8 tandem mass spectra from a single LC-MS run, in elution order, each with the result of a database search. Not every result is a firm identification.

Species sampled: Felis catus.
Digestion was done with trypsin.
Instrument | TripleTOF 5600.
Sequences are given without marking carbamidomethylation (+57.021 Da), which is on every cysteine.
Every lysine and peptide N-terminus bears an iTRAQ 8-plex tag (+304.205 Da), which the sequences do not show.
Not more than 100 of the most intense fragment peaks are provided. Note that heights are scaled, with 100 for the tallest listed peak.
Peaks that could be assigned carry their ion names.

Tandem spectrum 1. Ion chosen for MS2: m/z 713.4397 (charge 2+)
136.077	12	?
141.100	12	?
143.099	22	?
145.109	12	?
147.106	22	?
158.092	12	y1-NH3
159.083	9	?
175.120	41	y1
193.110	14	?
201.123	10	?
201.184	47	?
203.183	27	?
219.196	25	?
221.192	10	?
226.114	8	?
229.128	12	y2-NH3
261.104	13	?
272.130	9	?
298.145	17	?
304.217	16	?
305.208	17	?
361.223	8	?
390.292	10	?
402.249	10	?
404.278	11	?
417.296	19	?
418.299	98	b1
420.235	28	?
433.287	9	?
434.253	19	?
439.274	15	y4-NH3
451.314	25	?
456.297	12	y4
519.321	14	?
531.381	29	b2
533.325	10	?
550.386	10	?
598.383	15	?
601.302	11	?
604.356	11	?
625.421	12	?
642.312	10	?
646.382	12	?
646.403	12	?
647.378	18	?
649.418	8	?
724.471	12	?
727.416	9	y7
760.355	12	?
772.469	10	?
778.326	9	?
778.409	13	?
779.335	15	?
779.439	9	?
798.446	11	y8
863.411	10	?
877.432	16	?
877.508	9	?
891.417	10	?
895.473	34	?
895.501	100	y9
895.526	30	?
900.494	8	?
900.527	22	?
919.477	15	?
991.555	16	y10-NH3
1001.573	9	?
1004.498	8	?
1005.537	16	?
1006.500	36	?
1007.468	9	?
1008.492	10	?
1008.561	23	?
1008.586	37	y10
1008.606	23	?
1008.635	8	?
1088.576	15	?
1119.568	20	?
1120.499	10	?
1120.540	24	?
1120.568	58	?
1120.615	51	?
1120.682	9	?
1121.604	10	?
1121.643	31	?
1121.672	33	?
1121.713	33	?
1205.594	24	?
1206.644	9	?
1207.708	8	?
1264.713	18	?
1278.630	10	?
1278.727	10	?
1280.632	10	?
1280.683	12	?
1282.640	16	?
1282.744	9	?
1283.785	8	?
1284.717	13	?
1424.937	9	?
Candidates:
1. LLPAEAAPLAR - 99%
Modified residues: only the fixed ones | Calculated monoisotopic mass: 1424.8658 Da

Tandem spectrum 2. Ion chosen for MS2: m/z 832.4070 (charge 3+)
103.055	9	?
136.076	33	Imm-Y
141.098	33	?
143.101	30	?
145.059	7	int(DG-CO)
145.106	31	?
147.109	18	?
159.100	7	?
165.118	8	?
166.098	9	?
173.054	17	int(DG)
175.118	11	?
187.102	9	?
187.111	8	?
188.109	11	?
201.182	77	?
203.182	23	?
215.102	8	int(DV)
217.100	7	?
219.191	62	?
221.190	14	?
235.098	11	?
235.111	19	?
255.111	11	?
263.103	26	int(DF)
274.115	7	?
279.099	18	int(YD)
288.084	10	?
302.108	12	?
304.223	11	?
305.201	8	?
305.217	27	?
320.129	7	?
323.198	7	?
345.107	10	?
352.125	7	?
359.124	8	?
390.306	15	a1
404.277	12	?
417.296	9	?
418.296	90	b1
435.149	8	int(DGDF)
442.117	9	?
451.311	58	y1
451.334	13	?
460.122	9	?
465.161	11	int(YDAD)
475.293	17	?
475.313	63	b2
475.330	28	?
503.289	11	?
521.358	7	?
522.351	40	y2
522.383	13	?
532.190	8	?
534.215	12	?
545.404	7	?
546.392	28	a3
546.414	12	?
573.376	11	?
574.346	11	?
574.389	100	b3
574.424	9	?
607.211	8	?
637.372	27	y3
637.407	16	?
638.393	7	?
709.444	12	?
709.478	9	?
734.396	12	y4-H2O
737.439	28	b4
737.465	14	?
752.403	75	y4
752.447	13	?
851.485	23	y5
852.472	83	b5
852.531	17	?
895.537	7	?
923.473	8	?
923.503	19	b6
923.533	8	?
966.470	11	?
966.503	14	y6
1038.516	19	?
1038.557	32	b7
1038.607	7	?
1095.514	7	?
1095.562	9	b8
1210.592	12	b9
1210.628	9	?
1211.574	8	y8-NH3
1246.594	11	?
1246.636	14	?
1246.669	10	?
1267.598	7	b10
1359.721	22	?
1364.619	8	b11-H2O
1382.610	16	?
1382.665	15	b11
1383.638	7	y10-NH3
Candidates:
1. LGVYDADGDGDFDVDDAK - 99%
Modified residues: only the fixed ones | Calculated monoisotopic mass: 2494.1961 Da

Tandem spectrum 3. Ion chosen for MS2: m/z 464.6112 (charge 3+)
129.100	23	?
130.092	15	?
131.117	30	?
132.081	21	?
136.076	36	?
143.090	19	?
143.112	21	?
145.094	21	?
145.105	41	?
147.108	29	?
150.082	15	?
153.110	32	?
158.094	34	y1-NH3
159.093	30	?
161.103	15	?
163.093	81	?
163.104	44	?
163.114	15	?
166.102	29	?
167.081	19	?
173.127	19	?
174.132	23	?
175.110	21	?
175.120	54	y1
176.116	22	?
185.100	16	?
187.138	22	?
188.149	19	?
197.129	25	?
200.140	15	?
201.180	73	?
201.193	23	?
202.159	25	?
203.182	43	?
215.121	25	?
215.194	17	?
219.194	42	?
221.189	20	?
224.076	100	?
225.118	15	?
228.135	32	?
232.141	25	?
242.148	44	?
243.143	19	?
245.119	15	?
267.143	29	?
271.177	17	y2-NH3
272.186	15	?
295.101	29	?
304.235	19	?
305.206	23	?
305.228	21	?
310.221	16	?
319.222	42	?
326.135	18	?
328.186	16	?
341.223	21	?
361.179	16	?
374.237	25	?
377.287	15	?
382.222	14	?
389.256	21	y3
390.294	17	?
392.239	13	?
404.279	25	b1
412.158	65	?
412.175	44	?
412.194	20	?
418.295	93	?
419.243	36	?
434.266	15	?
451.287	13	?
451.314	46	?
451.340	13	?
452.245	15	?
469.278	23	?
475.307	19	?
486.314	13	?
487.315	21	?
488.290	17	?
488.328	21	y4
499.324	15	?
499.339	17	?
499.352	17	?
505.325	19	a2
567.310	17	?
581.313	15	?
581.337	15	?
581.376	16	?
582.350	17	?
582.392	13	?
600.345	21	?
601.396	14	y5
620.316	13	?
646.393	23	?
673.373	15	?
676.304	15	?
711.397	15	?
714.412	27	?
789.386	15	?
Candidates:
1. VEEEIVTLR - 45%
2. something else - 55%

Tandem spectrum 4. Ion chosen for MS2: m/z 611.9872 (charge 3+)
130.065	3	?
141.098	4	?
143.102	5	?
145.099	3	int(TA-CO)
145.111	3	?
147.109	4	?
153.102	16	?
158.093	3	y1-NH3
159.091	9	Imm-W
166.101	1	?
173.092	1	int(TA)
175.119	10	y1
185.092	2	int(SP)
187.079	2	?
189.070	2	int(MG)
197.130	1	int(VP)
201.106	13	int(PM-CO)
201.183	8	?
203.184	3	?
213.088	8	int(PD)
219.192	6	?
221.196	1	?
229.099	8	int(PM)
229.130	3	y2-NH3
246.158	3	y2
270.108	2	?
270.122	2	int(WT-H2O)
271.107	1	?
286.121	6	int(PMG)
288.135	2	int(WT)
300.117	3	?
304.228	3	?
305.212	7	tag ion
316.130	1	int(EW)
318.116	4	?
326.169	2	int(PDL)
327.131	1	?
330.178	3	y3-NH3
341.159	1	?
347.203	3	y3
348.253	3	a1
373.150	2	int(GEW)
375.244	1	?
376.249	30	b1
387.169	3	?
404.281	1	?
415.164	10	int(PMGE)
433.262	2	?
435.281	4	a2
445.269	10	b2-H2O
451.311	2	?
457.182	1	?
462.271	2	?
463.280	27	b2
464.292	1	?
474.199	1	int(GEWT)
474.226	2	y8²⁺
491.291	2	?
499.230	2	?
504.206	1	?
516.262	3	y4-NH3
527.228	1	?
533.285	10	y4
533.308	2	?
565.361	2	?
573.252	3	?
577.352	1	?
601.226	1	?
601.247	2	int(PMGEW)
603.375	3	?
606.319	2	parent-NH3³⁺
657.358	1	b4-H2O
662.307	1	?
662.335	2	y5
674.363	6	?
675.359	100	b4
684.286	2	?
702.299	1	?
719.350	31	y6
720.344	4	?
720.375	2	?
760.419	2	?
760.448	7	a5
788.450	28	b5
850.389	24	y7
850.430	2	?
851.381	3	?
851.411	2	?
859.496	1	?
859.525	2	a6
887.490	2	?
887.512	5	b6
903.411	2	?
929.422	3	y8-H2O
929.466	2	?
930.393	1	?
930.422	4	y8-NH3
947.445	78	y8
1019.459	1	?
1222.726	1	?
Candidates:
1. ASPDLVPMGEWTAR - 99%
Modified residues: only the fixed ones | Calculated monoisotopic mass: 1832.9398 Da

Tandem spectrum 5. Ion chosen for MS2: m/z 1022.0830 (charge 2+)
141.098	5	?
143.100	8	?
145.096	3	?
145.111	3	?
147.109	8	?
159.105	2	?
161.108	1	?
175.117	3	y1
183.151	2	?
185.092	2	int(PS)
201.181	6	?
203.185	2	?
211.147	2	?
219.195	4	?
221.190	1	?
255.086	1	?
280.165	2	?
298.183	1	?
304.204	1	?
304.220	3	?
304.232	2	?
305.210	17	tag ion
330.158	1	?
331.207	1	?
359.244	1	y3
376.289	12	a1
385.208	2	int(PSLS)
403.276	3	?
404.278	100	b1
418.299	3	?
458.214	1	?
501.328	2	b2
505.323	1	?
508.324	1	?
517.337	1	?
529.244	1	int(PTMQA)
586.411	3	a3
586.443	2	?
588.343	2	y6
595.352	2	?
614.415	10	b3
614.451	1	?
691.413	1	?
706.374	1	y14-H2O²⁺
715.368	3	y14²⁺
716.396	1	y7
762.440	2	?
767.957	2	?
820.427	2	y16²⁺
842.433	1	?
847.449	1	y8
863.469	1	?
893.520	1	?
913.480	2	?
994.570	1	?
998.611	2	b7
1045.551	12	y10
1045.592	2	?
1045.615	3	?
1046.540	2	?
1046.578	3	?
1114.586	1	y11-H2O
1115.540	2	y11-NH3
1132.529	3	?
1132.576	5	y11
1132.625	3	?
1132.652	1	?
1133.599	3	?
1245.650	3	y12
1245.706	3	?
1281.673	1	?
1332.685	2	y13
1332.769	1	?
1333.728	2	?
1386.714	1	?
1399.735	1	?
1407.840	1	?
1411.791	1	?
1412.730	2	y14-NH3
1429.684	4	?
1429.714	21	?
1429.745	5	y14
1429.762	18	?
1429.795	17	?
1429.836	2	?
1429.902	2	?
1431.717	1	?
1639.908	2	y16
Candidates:
1. VPLPSLSPTMQAGTIAR - 99%
Modified residues: only the fixed ones | Calculated monoisotopic mass: 2042.1501 Da

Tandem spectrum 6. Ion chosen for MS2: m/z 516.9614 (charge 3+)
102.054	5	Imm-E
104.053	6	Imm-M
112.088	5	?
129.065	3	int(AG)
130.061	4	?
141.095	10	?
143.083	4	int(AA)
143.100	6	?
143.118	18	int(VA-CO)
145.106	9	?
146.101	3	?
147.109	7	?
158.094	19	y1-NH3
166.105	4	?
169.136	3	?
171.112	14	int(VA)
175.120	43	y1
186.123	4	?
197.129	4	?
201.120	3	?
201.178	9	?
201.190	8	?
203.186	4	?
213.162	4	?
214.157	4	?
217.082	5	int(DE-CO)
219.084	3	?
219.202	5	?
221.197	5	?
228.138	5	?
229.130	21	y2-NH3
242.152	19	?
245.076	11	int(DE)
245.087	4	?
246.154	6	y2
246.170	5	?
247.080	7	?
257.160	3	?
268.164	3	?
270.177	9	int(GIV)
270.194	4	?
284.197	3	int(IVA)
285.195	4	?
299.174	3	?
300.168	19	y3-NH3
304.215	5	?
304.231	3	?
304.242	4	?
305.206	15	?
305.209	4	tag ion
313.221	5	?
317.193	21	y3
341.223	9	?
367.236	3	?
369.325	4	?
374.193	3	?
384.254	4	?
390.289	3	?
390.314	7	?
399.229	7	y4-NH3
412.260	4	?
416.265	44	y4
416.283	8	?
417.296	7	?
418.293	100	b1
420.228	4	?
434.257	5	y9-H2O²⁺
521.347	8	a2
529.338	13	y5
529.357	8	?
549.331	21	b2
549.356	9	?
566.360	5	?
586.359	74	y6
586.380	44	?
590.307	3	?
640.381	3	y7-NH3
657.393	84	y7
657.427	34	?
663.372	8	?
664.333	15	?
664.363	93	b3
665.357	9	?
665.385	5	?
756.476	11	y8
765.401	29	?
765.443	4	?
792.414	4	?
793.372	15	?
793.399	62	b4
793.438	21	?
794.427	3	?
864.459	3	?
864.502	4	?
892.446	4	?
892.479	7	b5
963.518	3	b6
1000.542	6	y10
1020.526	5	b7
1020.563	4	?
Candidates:
1. LMDEVAGIVAAR - 99%
Modified residues: only the fixed ones | Calculated monoisotopic mass: 1547.8648 Da

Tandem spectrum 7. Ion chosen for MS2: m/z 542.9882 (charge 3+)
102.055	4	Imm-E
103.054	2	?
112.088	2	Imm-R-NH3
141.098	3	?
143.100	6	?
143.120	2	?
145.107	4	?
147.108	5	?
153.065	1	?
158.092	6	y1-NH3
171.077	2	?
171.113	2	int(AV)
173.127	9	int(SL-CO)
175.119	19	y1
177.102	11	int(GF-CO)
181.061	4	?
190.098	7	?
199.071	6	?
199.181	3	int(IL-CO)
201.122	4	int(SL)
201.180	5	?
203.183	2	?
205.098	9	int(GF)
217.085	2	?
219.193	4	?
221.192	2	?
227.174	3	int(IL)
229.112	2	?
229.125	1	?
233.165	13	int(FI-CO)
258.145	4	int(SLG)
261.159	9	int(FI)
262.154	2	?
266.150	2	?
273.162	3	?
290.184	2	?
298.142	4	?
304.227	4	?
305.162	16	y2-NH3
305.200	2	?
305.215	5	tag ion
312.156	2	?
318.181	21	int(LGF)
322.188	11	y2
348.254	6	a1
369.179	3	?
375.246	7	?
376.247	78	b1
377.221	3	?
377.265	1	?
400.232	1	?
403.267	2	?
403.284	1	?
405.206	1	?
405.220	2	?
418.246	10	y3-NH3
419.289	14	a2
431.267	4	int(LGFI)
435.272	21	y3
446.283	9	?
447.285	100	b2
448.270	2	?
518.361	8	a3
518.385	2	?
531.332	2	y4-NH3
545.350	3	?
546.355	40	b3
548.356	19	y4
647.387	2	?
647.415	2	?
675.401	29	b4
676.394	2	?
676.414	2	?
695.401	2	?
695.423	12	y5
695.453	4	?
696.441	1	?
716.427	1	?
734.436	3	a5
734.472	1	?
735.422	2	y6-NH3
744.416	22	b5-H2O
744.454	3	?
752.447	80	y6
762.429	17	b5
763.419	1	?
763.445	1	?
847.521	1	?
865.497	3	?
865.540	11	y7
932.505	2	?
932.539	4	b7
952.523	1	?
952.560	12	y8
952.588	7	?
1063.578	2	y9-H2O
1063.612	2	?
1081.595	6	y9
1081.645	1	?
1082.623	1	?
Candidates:
1. AAVESLGFILFR - 99%
Modified residues: only the fixed ones | Calculated monoisotopic mass: 1625.9448 Da

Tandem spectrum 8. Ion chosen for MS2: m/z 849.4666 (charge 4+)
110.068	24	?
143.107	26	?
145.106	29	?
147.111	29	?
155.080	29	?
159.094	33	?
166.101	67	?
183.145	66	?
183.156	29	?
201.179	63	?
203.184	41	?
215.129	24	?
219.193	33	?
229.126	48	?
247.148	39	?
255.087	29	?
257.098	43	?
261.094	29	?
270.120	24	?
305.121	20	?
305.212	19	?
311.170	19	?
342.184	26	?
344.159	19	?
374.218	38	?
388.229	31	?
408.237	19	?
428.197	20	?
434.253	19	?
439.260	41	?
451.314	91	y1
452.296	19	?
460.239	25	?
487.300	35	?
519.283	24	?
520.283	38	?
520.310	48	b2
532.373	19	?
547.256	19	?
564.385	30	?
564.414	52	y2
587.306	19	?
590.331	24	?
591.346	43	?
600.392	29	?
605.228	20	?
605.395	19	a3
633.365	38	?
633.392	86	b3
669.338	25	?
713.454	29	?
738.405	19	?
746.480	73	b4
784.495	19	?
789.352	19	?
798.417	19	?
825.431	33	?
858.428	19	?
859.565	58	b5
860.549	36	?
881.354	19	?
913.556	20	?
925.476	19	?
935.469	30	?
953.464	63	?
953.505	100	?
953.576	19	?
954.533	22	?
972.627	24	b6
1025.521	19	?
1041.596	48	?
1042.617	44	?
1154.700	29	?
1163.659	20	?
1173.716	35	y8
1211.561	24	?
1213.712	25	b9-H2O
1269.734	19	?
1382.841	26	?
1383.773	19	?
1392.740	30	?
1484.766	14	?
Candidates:
1. TNILLLGDSMGDLTMADGVPGVENILK - 90%
Modified residues: only the fixed ones | Calculated monoisotopic mass: 3393.8349 Da